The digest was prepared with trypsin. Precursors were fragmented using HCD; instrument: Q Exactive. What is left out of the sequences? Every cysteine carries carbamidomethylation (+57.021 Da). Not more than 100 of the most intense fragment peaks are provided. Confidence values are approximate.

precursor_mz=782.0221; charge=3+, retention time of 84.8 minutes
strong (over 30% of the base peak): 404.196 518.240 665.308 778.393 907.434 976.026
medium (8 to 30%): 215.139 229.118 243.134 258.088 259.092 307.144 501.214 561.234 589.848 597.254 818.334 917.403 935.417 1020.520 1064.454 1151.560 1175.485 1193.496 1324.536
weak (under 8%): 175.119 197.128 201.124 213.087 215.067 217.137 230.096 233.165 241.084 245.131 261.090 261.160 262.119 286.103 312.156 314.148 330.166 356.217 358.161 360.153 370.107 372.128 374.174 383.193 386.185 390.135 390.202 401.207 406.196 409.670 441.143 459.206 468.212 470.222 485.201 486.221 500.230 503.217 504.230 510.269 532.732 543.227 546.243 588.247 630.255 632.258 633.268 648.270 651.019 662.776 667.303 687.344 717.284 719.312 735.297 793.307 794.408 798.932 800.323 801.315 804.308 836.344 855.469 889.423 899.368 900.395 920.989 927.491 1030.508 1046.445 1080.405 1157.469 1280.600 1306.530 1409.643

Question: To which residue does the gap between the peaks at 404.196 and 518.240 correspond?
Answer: The observed gap, 114.044, agrees with the residue mass of asparagine (N), 114.043.

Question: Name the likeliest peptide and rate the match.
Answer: IDTACSSTVEEMLEIFNPCK (confident, 99%)

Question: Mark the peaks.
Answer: 404.196 y3, 907.434 y7, 665.308 y5, 518.240 y4, 778.393 y6, 1193.496 b11, 1020.520 y8, 243.134 internal LE, 307.144 y2, 259.092 internal EE, 258.088 internal PC, 229.118 b2, 917.403 b9-H2O, 501.214 y4-NH3, 818.334 b8-H2O, 1064.454 b10, 935.417 b9, 215.139 internal LE-CO, 1324.536 b12, 1175.485 b11-H2O, 1151.560 y9, 561.234 b5, 233.165 internal IF-CO, 330.166 b3, 217.137 internal ML-CO, 889.423 y7-H2O, 648.270 b6, 261.160 internal IF, 836.344 b8, 374.174 internal EML, 459.206 internal TVEE, 386.185 y3-H2O, 230.096 internal PC-CO, 500.230 y4-H2O, 201.124 a2, 390.202 internal EIF, 245.131 internal ML, 1046.445 b10-H2O, 262.119 internal FN, 383.193 b4-H2O, 1409.643 y11, 312.156 b3-H2O, 1280.600 y10, 1306.530 b12-H2O, 735.297 b7, 241.084 internal EE-H2O, 503.217 internal EEML, 401.207 b4, 390.135 internal EEM, 358.161 internal VEE, 630.255 b6-H2O, 717.284 b7-H2O, 543.227 b5-H2O, 261.090 internal EM, 356.217 internal LEI

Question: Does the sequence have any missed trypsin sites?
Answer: No site was missed.

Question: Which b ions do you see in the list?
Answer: b2, b3, b4, b5, b6, b7, b8, b9, b10, b11 and b12.

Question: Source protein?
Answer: Uncharacterized protein (PSYICH_LOCUS2493, A0A9P0CHA6), residues 131 to 150.

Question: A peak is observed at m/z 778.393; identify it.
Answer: m/z: 778.393 | Ion: y6 | Description: the last 6 residues (IFNPCK), charge 1+